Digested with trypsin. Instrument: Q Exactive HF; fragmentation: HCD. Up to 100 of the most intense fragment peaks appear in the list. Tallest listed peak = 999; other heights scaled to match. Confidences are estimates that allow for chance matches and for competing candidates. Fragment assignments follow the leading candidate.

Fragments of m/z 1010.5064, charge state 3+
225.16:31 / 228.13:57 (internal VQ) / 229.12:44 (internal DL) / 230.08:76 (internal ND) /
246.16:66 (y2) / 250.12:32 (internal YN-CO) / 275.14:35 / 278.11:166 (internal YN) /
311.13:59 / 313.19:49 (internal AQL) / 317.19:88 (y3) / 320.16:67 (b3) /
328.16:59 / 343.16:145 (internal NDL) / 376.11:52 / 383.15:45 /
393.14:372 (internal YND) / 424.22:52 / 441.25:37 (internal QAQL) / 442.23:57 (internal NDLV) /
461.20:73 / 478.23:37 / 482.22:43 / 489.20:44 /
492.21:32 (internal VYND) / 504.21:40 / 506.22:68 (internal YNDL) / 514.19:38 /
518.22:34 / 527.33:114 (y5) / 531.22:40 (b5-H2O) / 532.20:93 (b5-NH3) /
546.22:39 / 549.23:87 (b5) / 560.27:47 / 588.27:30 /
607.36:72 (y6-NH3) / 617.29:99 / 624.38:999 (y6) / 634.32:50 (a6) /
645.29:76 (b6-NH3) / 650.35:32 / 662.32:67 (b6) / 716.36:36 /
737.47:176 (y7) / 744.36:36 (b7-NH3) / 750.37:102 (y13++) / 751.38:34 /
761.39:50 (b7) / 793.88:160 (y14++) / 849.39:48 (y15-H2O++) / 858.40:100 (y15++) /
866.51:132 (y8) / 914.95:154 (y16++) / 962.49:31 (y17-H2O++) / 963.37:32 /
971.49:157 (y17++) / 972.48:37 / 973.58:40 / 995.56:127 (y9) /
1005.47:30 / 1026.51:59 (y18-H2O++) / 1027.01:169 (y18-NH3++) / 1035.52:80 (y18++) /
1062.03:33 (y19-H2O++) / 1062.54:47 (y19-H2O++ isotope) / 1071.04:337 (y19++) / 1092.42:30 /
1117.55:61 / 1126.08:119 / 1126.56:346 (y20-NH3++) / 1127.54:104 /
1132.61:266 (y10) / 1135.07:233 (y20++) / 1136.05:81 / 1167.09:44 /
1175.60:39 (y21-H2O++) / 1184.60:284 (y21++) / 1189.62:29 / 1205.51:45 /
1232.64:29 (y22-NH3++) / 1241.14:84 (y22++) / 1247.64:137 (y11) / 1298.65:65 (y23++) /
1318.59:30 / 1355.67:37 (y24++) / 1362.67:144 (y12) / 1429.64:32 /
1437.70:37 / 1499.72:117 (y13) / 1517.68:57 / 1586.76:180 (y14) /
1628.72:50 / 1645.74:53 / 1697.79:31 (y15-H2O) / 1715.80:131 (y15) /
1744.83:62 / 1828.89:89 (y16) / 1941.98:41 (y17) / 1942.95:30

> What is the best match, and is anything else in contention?
  GVYNDLVQAQLLESHDDHEELPPLAAR (0.99)

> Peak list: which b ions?
b3, b5, b6 and b7.

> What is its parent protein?
p-GlycoProtein related (pgp-6, Q22656, Caenorhabditis elegans), residues 609 to 635; the same sequence is also encoded elsewhere (other genes: 1).

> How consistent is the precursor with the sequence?
The error is +2.8 ppm relative to the theoretical m/z of 1010.5036.

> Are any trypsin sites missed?
Zero missed sites.